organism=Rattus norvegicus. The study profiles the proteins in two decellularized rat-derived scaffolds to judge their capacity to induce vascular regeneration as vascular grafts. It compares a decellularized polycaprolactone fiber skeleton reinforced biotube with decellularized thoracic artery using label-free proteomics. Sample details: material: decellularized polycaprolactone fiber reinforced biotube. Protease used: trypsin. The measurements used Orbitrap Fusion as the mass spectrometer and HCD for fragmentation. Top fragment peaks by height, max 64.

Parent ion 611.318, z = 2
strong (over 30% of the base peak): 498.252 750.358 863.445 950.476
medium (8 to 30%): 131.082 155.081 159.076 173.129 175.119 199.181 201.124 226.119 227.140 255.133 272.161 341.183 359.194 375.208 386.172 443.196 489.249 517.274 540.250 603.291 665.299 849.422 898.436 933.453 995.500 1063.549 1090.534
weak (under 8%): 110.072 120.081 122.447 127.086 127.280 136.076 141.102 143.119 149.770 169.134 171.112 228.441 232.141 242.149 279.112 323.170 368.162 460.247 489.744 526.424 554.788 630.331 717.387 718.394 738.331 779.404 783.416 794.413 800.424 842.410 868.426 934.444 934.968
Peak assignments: y3 +PMK = 375.208 | y4 +N = 489.249 | y5 +N = 603.291 | y6 +F = 750.358 | y7 +L = 863.445 | y8 +S = 950.476 | b2 +SA = 159.076 | b3 +I = 272.161 | b4 +S = 359.194 | y8-NH3 = 933.453 | b4-H2O = 341.183 | a2 = 131.082 | int. IS-CO = 173.129 | int. IS = 201.124 | immonium F = 120.081
Likeliest peptide: SAISLFNNPMK [99%]
Chemical formula: C54H88N14O16S; Theoretical neutral mass: 1220.6223 Da; Intensity explained: 44%; Bond coverage: 7 of 10; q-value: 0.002; Neutral mass: 1220.621 Da; Specificity: one end was not made by the enzyme; Order taken from the database: S1-A2, P9-K11